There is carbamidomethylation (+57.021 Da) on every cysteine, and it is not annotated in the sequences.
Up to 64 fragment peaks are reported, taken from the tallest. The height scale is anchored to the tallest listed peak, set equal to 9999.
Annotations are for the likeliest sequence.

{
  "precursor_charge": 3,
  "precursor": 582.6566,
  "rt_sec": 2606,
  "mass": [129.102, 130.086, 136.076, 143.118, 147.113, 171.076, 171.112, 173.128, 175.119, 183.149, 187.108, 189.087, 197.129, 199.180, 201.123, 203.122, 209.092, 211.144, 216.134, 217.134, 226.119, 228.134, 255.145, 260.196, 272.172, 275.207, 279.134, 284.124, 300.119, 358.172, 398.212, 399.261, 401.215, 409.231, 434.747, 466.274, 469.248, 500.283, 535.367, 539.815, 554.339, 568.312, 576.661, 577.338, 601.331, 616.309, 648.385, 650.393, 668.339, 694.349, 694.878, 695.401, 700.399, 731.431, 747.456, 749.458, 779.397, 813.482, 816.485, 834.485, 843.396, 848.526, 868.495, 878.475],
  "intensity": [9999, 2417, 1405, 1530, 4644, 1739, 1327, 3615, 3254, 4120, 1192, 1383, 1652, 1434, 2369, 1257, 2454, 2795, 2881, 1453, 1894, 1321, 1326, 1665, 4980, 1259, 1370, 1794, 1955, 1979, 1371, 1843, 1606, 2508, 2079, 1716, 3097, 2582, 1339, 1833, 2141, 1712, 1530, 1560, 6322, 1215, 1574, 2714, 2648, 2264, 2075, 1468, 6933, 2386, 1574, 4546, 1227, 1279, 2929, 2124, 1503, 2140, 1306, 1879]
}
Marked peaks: {"147.113": "y1 +K", "275.207": "y2 +K", "535.367": "y4 +LF", "650.393": "y5 +D", "749.458": "y6 +V", "848.526": "y7 +V", "358.172": "b3 +NKD", "568.312": "b5 +PL", "129.102": "y1-H2O", "130.086": "y1-NH3", "226.119": "b2-NH3", "171.076": "b3-NH3(2+)", "576.661": "parent-H2O(3+)"}
First choice: NKDPLNDTVVDLFKK
ID confidence: fairly confident
Calculated monoisotopic mass: 1744.9359 Da
Precursor error: +6.9 ppm
Cleavages seen: 8 of 14
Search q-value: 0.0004
Precursor neutral mass: 1744.948 Da
Residues whose order the peaks leave open: N1-D3, P4-L5, N6-T8, L12-F13
Looks chimeric with: LLGHGVAVSPIVTVEPR (3+, m/z 582.01): y1 175.119, y2 272.172, y3 401.215, y4 500.283, y5 601.331, b7 648.385, y6 700.399, b8 747.456, y7 813.482, b9 834.485

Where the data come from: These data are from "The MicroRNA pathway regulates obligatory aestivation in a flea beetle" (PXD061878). The sample analysed here came from Psylliodes chrysocephalus. The sample: material: whole body, adult females (pool of 4). Protein cleavage by trypsin. MS instrument: Q Exactive | fragmentation: HCD.